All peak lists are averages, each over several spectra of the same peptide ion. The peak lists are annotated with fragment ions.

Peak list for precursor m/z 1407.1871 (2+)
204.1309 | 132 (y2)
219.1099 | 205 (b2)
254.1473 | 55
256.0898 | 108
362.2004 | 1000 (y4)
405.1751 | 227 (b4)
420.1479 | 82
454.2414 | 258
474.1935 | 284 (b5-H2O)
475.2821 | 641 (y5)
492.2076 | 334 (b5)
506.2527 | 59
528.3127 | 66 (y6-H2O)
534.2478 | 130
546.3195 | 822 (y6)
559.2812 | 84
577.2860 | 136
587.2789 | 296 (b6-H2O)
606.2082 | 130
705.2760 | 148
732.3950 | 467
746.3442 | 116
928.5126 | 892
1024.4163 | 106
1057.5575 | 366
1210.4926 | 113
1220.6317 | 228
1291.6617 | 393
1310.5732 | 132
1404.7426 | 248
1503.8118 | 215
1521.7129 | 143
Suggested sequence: AFADSISN(deam)W(ox)ADVVIAYEPVW(ox)AIGTGK (probable, 85%) or AFADSISN(deam)W(ox)ADVVIAYEP(ox)VWAIGTGK (outside chance, 5%)
PTMs: deamidation on N8, oxidation on W9 and oxidation on W20 | Formula: C130H189N29O41 | Share of listed intensity explained: 47% | Residues the ladder does not order: A1-F2, A3-D4, I6-W20, G23-T24, G25-K26

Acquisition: This sample is of Zea mays origin. Fragmentation was carried out by CID.